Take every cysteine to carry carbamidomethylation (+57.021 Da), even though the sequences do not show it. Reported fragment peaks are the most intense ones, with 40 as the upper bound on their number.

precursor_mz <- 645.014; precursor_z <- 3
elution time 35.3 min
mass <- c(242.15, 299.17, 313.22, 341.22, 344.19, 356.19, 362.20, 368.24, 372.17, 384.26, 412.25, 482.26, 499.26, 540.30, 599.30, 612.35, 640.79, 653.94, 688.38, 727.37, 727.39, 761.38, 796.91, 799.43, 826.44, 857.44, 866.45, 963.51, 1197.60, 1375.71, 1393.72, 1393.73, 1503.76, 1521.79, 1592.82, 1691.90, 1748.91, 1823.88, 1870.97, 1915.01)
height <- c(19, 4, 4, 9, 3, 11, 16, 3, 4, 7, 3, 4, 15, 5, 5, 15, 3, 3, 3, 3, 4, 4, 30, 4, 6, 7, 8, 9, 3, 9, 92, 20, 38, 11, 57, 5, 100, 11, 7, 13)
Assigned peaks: 242.15 (b3); 299.17 (VAQ internal); 313.22 (a4); 341.22 (b4); 344.19 (y4-H2O); 362.20 (y4); 372.17 (SFH internal); 384.26 (a5); 412.25 (b5); 482.26 (y9^2); 499.26 (y5); 599.30 (y11^2); 612.35 (y6); 727.37 (y7); 761.38 (y14^2); 796.91 (y15^2); 826.44 (y8); 866.45 (y17-NH3^2); 963.51 (y9); 1197.60 (y11); 1375.71 (y13-H2O); 1393.72 (y13); 1503.76 (y14-H2O); 1521.79 (y14); 1592.82 (y15); 1691.90 (y16); 1748.91 (y17)
ID: AIGVAQPVSFHVDLHGTGK - 99%
Modified residues: none | Chemical formula: C87H137N25O25 | Matched intensity: 83% | Bond coverage: 12 of 18 | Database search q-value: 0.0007 | Species: Caulobacter vibrioides | Termini: one end was not made by the enzyme | Residues the ladder does not order: A1-I2, P7-V8, S9-F10, G16-K19

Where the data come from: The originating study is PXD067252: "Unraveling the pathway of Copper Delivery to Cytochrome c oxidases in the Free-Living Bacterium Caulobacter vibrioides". Sample species: Caulobacter vibrioides NA1000. Sample details: strain: NA1000; material: whole cells. Cleaved with trypsin. Measured on timsTOF Pro.